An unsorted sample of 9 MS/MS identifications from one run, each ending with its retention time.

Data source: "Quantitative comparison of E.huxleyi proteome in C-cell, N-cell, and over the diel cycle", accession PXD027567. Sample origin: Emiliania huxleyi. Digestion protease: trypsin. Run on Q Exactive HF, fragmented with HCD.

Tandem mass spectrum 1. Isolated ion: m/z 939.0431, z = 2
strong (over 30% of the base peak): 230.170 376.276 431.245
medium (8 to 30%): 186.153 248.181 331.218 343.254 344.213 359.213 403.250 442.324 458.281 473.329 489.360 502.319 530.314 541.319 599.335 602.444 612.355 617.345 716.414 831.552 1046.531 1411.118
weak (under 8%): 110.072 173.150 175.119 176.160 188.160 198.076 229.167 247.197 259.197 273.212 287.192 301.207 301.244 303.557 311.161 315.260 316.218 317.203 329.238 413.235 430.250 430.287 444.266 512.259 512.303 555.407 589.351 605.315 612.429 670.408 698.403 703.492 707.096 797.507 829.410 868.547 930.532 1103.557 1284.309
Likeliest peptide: (+229.16)-GGSVSVTNDGATILK(+229.16)
Reliability: firm
Peak annotations:
376.276 → y1
489.360 → y2
602.444 → y3
703.492 → y4
831.552 → y6
287.192 → b1
344.213 → b2
431.245 → b3
530.314 → b4
617.345 → b5
716.414 → b6
1046.531 → b9
1103.557 → b10
413.235 → b3-H2O
512.303 → b4-H2O
599.335 → b5-H2O
698.403 → b6-H2O
259.197 → a1
316.218 → a2
403.250 → a3
502.319 → a4
589.351 → a5
930.532 → precursor-NH3 2+
230.170 → intact tag
Elution time: 125.1 minutes

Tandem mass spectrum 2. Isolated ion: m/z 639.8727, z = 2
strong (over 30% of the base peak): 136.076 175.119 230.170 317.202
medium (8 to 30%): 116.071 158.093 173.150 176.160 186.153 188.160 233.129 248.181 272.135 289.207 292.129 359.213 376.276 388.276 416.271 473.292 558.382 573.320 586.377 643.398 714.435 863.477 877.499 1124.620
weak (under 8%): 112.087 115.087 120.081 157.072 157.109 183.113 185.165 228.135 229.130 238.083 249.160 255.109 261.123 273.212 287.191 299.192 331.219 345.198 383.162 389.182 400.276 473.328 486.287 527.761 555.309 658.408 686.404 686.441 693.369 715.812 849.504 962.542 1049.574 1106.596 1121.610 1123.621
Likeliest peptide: (+229.16)-SVGIGAYINR
Reliability: firm
Peak annotations:
175.119 → y1
693.369 → y6
863.477 → y8
962.542 → y9
317.202 → b1
416.271 → b2
473.292 → b3
586.377 → b4
643.398 → b5
714.435 → b6
877.499 → b7
157.109 → y1-H2O
158.093 → y1-NH3
272.135 → y2-NH3
289.207 → a1
388.276 → a2
558.382 → a4
686.441 → a6
849.504 → a7
228.135 → int(IN)
292.129 → int(GAY)
112.087 → R-NH3 immonium
136.076 → Y immonium
230.170 → intact tag
Elution time: 105.4 minutes

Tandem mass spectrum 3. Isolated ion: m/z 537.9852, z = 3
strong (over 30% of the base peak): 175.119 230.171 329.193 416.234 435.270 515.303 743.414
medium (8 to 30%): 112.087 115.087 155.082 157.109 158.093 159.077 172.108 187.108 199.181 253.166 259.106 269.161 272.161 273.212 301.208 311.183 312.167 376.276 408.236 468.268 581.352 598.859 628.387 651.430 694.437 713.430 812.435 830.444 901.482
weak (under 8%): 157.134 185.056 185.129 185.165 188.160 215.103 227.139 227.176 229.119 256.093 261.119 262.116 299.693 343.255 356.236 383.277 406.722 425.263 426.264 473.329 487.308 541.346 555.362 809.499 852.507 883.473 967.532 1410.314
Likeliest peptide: (+229.16)-ADVLDSALLRPGR
Reliability: firm
Peak annotations:
175.119 → y1
329.193 → y3
299.693 → y5 2+
356.236 → y6 2+
435.270 → y8 2+
598.859 → y11 2+
301.208 → b1
416.234 → b2
515.303 → b3
628.387 → b4
743.414 → b5
830.444 → b6
901.482 → b7
157.109 → y1-H2O
158.093 → y1-NH3
311.183 → y3-H2O
312.167 → y3-NH3
468.268 → y4-NH3
581.352 → y5-NH3
694.437 → y6-NH3
852.507 → y8-NH3
426.264 → y8-H2O 2+
967.532 → y9-NH3
812.435 → b6-H2O
883.473 → b7-H2O
273.212 → a1
487.308 → a3
155.082 → int(PG)
157.134 → int(AL-CO)
159.077 → int(SA)
185.129 → int(AL)
187.108 → int(DV-CO)
199.181 → int(LL-CO)
215.103 → int(DV)
227.176 → int(LL)
229.119 → int(LD)
272.161 → int(SAL)
383.277 → int(LLR)
112.087 → R-NH3 immonium
230.171 → intact tag
Elution time: 146.7 minutes

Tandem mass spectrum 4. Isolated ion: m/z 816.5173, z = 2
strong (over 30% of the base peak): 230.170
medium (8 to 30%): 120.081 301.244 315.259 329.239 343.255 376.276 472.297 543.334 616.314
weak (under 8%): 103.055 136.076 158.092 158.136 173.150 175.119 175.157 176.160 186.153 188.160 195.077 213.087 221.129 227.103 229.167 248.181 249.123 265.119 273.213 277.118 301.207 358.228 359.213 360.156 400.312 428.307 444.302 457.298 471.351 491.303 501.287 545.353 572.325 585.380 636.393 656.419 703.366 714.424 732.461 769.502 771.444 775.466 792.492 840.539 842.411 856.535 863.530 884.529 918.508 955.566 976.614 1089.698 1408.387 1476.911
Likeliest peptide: (+229.16)-VVDLLAPYK(+229.16)R
Reliability: firm
Peak annotations:
175.119 → y1
792.492 → y4
863.530 → y5
976.614 → y6
1089.698 → y7
545.353 → y7 2+
329.239 → b1
428.307 → b2
543.334 → b3
656.419 → b4
769.502 → b5
840.539 → b6
158.092 → y1-NH3
775.466 → y4-NH3
301.244 → a1
400.312 → a2
136.076 → Y immonium
230.170 → intact tag
Elution time: 163.0 minutes

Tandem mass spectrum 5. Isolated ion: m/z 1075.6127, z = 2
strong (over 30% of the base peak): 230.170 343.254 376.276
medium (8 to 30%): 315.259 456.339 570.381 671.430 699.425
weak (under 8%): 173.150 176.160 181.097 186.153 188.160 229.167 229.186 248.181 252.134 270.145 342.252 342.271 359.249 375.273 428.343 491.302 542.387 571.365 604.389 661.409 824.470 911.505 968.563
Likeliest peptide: (+229.16)-IINEPTAASLSYGLDK(+229.16)
Reliability: firm
Peak annotations:
376.276 → y1
491.302 → y2
604.389 → y3
661.409 → y4
824.470 → y5
911.505 → y6
343.254 → b1
456.339 → b2
570.381 → b3
699.425 → b4
968.563 → b7
359.249 → y1-NH3
315.259 → a1
428.343 → a2
542.387 → a3
671.430 → a4
252.134 → int(PTA-H2O)
270.145 → int(PTA)
230.170 → intact tag
Elution time: 183.8 minutes

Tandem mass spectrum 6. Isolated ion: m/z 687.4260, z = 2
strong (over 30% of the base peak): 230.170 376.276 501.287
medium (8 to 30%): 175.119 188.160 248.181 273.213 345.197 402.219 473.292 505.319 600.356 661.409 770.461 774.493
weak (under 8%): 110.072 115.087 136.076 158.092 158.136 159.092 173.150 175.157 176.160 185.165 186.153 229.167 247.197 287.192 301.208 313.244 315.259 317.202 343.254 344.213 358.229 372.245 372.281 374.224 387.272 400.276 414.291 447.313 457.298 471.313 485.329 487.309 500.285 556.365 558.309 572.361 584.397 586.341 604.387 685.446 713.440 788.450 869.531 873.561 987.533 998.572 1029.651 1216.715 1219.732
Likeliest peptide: (+229.16)-DGVVLGVEK(+229.16)
Reliability: firm
Peak annotations:
376.276 → y1
505.319 → y2
604.387 → y3
661.409 → y4
774.493 → y5
873.561 → y6
1029.651 → y8
345.197 → b1
402.219 → b2
501.287 → b3
600.356 → b4
713.440 → b5
770.461 → b6
869.531 → b7
998.572 → b8
487.309 → y2-H2O
317.202 → a1
374.224 → a2
473.292 → a3
572.361 → a4
685.446 → a5
230.170 → intact tag
Elution time: 116.5 minutes

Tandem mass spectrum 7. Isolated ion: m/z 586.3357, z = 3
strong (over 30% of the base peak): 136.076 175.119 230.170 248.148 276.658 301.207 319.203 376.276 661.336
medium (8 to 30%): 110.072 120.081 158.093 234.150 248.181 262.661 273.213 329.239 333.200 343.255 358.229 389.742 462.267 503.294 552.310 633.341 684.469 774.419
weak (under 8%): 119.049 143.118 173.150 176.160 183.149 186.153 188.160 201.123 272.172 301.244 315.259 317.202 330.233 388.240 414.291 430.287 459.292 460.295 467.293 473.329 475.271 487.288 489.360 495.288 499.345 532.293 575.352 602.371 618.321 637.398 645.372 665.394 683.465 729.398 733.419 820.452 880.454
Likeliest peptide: (+229.16)-GAHGIIVVYDITNR
Reliability: firm
Peak annotations:
175.119 → y1
503.294 → y4
618.321 → y5
880.454 → y7
358.229 → b2
495.288 → b3
248.148 → b3 2+
552.310 → b4
276.658 → b4 2+
665.394 → b5
333.200 → b5 2+
389.742 → b6 2+
158.093 → y1-NH3
330.233 → a2
467.293 → a3
637.398 → a5
110.072 → H immonium
136.076 → Y immonium
230.170 → intact tag
Elution time: 132.9 minutes

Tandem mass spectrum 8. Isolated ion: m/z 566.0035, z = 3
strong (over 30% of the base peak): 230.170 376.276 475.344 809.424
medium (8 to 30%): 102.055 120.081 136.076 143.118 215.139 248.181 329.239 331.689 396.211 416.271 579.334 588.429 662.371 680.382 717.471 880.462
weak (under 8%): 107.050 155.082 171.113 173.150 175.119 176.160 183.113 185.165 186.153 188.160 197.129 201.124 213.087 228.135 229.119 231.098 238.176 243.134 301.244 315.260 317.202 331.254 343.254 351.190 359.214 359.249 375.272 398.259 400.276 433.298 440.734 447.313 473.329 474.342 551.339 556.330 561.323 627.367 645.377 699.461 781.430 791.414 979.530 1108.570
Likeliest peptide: (+229.16)-VSYTEAVEIVK(+229.16)
Reliability: firm
Peak annotations:
376.276 → y1
475.344 → y2
238.176 → y2 2+
588.429 → y3
717.471 → y4
329.239 → b1
416.271 → b2
579.334 → b3
680.382 → b4
809.424 → b5
880.462 → b6
979.530 → b7
1108.570 → b8
359.249 → y1-NH3
699.461 → y4-H2O
398.259 → b2-H2O
561.323 → b3-H2O
662.371 → b4-H2O
791.414 → b5-H2O
301.244 → a1
551.339 → a3
781.430 → a5
143.118 → int(AV-CO)
171.113 → int(AV)
201.124 → int(VE-CO)
213.087 → int(TE-H2O)
215.139 → int(EI-CO)
229.119 → int(VE)
231.098 → int(TE)
243.134 → int(EI)
102.055 → E immonium
136.076 → Y immonium
230.170 → intact tag
Elution time: 166.1 minutes

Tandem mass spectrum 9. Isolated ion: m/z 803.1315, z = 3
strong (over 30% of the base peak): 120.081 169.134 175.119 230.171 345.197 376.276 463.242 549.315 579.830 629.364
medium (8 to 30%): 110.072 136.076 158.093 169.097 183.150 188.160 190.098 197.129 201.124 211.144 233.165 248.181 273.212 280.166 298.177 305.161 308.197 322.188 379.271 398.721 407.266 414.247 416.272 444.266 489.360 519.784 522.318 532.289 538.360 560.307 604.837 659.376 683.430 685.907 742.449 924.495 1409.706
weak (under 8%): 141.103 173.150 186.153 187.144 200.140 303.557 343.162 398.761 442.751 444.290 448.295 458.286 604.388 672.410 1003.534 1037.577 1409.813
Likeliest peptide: (+229.16)-DVNK(+229.16)QDVLLFIDNIFR
Reliability: firm
Peak annotations:
175.119 → y1
322.188 → y2
549.315 → y4
924.495 → y7
1037.577 → y8
345.197 → b1
444.266 → b2
458.286 → b4 2+
522.318 → b5 2+
579.830 → b6 2+
629.364 → b7 2+
685.907 → b8 2+
742.449 → b9 2+
158.093 → y1-NH3
305.161 → y2-NH3
532.289 → y4-NH3
416.272 → a2
343.162 → int(QDV)
120.081 → F immonium
230.171 → intact tag
Elution time: 240.5 minutes